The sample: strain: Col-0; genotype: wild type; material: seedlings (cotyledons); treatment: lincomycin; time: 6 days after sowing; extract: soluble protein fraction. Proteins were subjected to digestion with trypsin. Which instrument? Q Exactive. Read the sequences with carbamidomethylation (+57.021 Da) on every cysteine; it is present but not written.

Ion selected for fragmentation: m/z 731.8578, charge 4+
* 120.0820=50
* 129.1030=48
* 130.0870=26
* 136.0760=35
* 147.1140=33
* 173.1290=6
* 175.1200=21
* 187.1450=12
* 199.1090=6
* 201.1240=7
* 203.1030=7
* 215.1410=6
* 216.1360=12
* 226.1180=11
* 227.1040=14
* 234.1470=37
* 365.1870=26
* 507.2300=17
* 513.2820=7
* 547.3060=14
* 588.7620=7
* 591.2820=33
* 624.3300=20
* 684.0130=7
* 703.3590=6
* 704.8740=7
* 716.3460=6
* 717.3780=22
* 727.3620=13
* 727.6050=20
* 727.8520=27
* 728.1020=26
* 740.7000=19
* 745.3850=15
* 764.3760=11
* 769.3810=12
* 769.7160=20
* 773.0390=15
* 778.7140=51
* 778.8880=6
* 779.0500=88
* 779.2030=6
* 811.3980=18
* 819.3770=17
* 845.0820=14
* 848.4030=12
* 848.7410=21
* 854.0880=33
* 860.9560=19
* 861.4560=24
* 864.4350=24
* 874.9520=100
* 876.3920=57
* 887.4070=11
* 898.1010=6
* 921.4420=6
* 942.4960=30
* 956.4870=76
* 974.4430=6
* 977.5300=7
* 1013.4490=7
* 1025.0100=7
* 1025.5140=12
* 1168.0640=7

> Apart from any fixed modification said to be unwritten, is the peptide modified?
None.

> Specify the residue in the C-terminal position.
K (lysine).

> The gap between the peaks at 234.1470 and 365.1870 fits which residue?
Spacing 131.0400 -> methionine (M), residue mass 131.0405.

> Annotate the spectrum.
* 120.0820 = immonium F
* 129.1030 = y1-H2O
* 130.0870 = y1-NH3
* 136.0760 = immonium Y
* 147.1140 = y1
* 199.1090 = PE-CO internal
* 216.1360 = y2-H2O
* 227.1040 = PE internal
* 234.1470 = y2
* 365.1870 = y3
* 507.2300 = y9++
* 513.2820 = b4
* 588.7620 = y10++
* 591.2820 = y5
* 704.8740 = b11++
* 717.3780 = b6
* 727.3620 = precursor-H2O++++
* 727.6050 = precursor-NH3++++
* 727.8520 = precursor-NH3++++ isotope
* 728.1020 = precursor-NH3++++ 2nd isotope
* 740.7000 = b19+++
* 778.7140 = b20+++
* 779.0500 = b20+++ isotope
* 819.3770 = y7
* 854.0880 = b22+++
* 864.4350 = b7
* 874.9520 = b15++
* 876.3920 = y8
* 956.4870 = b16++
* 974.4430 = y17++
* 977.5300 = b8
* 1013.4490 = y9
* 1025.0100 = b17++
* 1025.5140 = b17++ isotope

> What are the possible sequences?
RLENFGFIQFRPGGEYHGNNPEMSK
Posterior probability: 0.99

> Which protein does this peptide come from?
Ferredoxin-dependent glutamate synthase 2, chloroplastic (GLU2, Q9T0P4), residues 892 to 916 (shared; other genes: 1).

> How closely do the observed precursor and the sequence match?
The mass error is +6.7 ppm, as the calculated m/z is 731.8529.